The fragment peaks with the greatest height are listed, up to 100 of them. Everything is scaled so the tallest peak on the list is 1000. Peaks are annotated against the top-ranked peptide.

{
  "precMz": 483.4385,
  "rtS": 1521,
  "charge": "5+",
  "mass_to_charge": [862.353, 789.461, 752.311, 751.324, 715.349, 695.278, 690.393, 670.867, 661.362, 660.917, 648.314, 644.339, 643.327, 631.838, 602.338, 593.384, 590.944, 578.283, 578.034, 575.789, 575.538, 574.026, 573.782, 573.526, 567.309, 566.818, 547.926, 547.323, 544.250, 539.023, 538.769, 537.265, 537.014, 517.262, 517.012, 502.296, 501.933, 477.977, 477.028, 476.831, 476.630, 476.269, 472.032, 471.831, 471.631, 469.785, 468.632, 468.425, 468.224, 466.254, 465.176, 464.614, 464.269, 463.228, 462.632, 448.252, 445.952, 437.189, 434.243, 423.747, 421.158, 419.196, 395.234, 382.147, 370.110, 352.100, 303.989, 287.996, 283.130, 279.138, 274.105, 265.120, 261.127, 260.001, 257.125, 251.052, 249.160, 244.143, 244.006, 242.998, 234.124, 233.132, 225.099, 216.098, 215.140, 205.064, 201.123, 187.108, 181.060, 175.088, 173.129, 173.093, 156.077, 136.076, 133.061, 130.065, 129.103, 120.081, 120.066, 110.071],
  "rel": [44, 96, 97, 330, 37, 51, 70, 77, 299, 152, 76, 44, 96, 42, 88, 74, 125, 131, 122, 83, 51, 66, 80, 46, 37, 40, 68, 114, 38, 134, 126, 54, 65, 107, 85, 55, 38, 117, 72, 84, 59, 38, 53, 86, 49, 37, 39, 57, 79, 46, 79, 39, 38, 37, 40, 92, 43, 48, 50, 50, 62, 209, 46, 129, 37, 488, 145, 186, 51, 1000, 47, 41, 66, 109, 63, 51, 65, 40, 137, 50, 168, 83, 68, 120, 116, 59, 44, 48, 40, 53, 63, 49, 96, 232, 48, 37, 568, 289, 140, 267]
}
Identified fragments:
y1 +T: 120.066
y4 +RTA: 448.252
y5 +V: 547.323
y6 +N: 661.362
y7 +K: 789.461
y7++: 395.234
y9++ +TI: 502.296
y10++ +E: 566.818
y11++ +A: 602.338
y12++ +H: 670.867
y13+++ +Y: 501.933
y17+++: 643.327
y2-H2O: 173.093
y6-NH3: 644.339
a2: 234.124
immonium H: 110.071
immonium F: 120.081
immonium Y: 136.076
Proposed peptide: NFSHGTHEYHAETIKNVRTAT - 99%
Chemical formula: C104H157N33O34
Precursor error: -0.4 ppm
Matched intensity: 22%
Species: Homo sapiens
Residues whose order the peaks leave open: N1-H4, G5-E8, T13-I14, R18-A20

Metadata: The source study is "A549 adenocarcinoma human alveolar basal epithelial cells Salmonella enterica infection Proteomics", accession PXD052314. The study's record names Escherichia coli and Homo sapiens. The peptides under study were measured in the absence of a protease digestion step. MS instrument: Orbitrap Exploris 480 | fragmentation: HCD.